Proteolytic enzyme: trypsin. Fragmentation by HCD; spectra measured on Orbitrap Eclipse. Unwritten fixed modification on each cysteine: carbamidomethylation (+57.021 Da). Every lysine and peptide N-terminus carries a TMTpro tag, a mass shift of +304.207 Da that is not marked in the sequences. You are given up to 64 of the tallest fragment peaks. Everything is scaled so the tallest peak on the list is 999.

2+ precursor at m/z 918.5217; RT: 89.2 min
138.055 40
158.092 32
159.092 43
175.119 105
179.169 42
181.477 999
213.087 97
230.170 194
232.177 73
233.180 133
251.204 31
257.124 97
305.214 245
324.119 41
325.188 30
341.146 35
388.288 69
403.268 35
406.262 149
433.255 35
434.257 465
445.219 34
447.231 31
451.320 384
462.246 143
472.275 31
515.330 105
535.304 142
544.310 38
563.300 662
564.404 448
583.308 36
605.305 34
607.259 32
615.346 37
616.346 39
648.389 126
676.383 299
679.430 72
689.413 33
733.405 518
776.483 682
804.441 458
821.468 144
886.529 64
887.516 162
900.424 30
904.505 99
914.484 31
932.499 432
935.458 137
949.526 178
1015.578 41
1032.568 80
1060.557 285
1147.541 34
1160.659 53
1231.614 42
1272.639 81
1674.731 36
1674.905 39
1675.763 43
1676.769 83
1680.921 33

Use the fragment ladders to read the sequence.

The precursor sits at m/z 918.5217 with charge 2+, so the neutral mass is 1835.029 Da.

For the y series, read from the C-terminus and start from water plus a proton (19.018):
y1 451.320: +432.302 = K(+304.21)
y2 564.404: +113.084 = L/I
y3 679.430: +115.026 = D
y4 776.483: +97.053 = P
y? 1160.659: +384.176 = a gap of unknown composition
Gap between the last y ion and the whole peptide (MH+): 675.38 = a gap of unknown composition

Stepping through the b ions from the N-terminus, beginning from a proton (1.007):
b1 434.257: +433.250 = E with the terminal +304.21
b2 563.300: +129.043 = E
b3 676.383: +113.083 = L/I
b4 733.405: +57.022 = G
b5 804.441: +71.036 = A
b6 932.499: +128.058 = Q
b7 1060.557: +128.058 = Q
b9 1272.639: +212.082 = perhaps D + P (order unknown)
From the last b ion up to MH+ less water: 545.39 = perhaps K(+304.21) + L/I (order unknown)

The matched peptide reads EELGAQQPDLK and has a calculated mass of 1835.029 Da. The ladders do not distinguish L from I.

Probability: 99%
Labelled peaks:
213.09 int. PD
257.12 int. QQ
305.21 intact tag
341.15 int. QPD
406.26 a1
434.26 b1
451.32 y1
535.30 a2
563.30 b2
564.40 y2
648.39 a3
676.38 b3
679.43 y3
733.41 b4
776.48 y4
804.44 b5
886.53 y5-H2O
887.52 y5-NH3
904.51 a6
914.48 b6-H2O
932.50 b6
1015.58 y6-NH3
1032.57 a7
1060.56 b7
1160.66 y8
1272.64 b9